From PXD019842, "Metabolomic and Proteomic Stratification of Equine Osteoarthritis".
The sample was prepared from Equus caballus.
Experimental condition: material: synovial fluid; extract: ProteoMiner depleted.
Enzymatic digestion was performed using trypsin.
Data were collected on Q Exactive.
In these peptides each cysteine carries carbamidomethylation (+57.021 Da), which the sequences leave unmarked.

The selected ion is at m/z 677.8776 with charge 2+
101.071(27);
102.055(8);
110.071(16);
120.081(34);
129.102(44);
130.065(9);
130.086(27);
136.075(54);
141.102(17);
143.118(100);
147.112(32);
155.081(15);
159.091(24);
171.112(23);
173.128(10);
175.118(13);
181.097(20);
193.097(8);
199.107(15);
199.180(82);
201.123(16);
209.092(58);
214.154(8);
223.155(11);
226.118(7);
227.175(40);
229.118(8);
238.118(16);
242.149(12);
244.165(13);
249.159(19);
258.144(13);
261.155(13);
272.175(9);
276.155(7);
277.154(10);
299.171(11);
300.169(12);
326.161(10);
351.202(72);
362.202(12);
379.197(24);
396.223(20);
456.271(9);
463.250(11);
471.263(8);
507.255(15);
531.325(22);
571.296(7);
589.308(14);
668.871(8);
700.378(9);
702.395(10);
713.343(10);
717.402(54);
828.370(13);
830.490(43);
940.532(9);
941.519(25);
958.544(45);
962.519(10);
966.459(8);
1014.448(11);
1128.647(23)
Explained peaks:
mz,ion
147.11,y1+ +K
276.16,y2+ +E
531.33,y4+ +RV
717.40,y5+ +W
830.49,y6+ +I
958.54,y7+ +Q
1128.65,y9+ +GL
129.10,y1-H2O+
130.09,y1-NH3+
258.14,y2-H2O+
700.38,y5-NH3+
940.53,y7-H2O+
941.52,y7-NH3+
471.26,y7-NH3++
209.09,b2-H2O+
379.20,b4-H2O+
507.26,b5-H2O+
962.52,b8-H2O+
102.06,a1+
199.11,a2+
668.87,precursor-H2O++
299.17,int GLQ
396.22,int PGLQ
456.27,int IWR
571.30,int WRVE
101.07,immonium Q
159.09,immonium W
Assignment: EPGLQIWRVEK
Confidence: 99%
Alternatives: none in contention
Modified residues: none; Formula: C62H99N17O17; Calculated monoisotopic mass: 1353.7405 Da; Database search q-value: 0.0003; Neutral mass: 1353.741 Da; Stretches of unproven order: E1-P2, G3-L4, R8-V9